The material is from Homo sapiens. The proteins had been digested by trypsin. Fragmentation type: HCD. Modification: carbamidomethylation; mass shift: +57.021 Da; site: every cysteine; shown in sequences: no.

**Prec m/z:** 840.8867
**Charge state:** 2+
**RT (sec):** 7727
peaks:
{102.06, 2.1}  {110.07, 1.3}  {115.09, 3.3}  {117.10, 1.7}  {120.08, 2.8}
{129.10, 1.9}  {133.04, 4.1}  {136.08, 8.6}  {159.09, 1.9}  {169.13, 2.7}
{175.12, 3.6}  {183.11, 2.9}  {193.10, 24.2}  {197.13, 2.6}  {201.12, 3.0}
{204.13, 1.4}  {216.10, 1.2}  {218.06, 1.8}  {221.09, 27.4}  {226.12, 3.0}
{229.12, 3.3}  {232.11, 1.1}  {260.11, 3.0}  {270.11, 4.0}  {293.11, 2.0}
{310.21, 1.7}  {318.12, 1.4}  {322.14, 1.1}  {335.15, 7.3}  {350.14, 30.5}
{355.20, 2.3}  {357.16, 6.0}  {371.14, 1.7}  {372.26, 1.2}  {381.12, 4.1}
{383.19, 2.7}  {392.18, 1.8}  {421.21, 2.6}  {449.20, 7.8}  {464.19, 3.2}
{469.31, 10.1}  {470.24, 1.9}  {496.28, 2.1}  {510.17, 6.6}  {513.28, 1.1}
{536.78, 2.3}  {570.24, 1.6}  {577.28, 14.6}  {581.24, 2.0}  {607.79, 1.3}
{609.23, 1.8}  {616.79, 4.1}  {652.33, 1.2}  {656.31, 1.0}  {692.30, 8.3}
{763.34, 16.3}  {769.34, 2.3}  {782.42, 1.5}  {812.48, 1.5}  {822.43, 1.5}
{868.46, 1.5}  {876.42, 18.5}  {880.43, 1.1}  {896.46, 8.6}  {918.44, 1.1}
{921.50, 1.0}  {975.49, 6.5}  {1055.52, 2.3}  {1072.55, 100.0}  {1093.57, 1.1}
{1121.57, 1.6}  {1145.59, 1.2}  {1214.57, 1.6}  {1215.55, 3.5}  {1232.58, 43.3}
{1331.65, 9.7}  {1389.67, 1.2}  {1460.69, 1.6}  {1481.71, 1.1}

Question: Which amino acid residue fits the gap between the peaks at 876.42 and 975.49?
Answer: Between the peaks lies a gap of 99.07, matching valine (V), for which the residue mass is 99.07.

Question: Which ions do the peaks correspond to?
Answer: immonium E = 102.06; immonium C(cam) = 133.04; immonium Y = 136.08; PV-CO internal = 169.13; y1 = 175.12; a2 = 193.10; PV internal = 197.13; Q(deam)V-CO internal = 201.12; b2 = 221.09; Q(deam)V internal = 229.12; VC-CO internal = 232.11; VC internal = 260.11; YQ(deam) internal = 293.11; PVL internal = 310.21; y2-NH3 = 318.12; a3 = 322.14; y2 = 335.15; b3 = 350.14; VCP internal = 357.16; YQ(deam)V internal = 392.18; a4 = 421.21; b4 = 449.20; y3 = 464.19; CPVL internal = 470.24; PVLAD internal = 496.28; y9^2+ = 536.78; y4 = 577.28; a5 = 581.24; y10-H2O^2+ = 607.79; b5 = 609.23; y10^2+ = 616.79; y5 = 692.30; y6 = 763.34; y7 = 876.42; b8 = 918.44; y8 = 975.49; y9-NH3 = 1055.52; y9 = 1072.55; y10-H2O = 1214.57; y10-NH3 = 1215.55; y10 = 1232.58; y11 = 1331.65; y12 = 1460.69

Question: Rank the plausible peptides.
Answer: GYQ(deam)VCPVLADIECR - 0.90

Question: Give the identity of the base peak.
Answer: The peak at m/z 1072.55 is the ion y9, which here means the last 9 residues (PVLADIECR), charge 1+.

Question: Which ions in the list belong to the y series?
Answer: y1, y2, y3, y4, y5, y6, y7, y8, y9, y10, y11 and y12.

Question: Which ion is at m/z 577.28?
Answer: The signal at m/z 577.28 corresponds to y4, namely the last 4 residues (IECR), charge 1+.

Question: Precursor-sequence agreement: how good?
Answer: Since the calculated m/z is 840.8896, the error works out to -3.5 ppm.